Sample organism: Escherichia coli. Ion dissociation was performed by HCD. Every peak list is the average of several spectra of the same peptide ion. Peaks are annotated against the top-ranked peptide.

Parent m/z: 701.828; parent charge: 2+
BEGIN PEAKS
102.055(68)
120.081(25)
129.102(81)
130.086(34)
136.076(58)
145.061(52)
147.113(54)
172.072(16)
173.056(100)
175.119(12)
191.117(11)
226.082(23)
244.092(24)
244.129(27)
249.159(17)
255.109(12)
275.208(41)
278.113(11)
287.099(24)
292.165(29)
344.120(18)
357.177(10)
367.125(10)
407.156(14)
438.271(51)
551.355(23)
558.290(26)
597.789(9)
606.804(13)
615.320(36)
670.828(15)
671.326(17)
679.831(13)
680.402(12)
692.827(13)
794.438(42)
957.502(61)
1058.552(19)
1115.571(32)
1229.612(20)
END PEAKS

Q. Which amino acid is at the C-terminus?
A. Lysine (K)

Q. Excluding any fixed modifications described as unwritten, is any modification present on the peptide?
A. Modified: yes (carboxylation on E1).

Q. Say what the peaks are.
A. {"147.113": "y1 +K", "275.208": "y2 +K", "438.271": "y3 +Y", "551.355": "y4 +I", "680.402": "y5 +E", "794.438": "y6 +N", "957.502": "y7 +Y", "1058.552": "y8 +T", "1115.571": "y9 +G", "558.290": "y9(2+)", "1229.612": "y10 +N", "129.102": "y1-H2O", "130.086": "y1-NH3", "606.804": "y10-NH3(2+)", "692.827": "precursor-H2O(2+)", "172.072": "internal NG", "226.082": "internal NE-H2O", "244.092": "internal NE", "278.113": "internal YN", "292.165": "internal YK", "357.177": "internal NEI", "407.156": "internal YNE", "102.055": "imm E", "136.076": "imm Y"}

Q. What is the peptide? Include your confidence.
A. E(co2)NGTYNEIYKK [secure, 99%]

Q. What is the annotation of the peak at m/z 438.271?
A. m/z 438.271 is due to y3, that is, the last 3 residues (YKK), charge 1+.

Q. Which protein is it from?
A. Glutamine-binding periplasmic protein (glnH, P0AEQ3), residues 231 to 241.